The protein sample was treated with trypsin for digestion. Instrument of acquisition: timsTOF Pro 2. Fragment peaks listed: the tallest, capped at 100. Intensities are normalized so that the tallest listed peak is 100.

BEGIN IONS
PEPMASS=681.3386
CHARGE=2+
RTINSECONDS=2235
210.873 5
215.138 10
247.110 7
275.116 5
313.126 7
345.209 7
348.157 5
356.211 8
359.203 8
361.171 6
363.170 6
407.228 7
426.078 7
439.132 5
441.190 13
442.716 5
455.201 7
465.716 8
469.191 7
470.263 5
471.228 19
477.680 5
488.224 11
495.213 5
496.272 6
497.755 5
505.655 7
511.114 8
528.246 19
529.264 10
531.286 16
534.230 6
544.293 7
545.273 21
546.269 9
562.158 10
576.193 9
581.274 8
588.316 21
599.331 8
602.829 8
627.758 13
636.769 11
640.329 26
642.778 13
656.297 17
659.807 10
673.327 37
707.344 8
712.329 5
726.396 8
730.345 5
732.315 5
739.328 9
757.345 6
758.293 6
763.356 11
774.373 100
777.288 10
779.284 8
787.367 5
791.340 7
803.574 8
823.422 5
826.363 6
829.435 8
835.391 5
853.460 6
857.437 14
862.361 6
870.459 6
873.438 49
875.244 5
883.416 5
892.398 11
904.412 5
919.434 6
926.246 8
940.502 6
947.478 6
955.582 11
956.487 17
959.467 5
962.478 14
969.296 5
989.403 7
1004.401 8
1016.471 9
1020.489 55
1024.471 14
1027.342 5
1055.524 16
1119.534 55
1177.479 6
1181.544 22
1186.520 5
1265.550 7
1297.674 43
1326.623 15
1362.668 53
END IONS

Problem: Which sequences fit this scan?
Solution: EIVM(ox)VTQGPSER (0.99)

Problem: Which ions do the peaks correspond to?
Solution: y5 at 545.273; y6 at 673.327; y7 at 774.373; y8 at 873.438; y9 at 1020.489; y10 at 1119.534; b5 at 588.316; y5-NH3 at 528.246; y6-NH3 at 656.297; y7-NH3 at 757.345; y9-CH4SO at 956.487; b4-H2O at 471.228; a2 at 215.138; int. M(ox)VT at 348.157

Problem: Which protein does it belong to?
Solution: Liprin-beta-2 (PPFIBP2, Q8ND30), residues 315 to 326.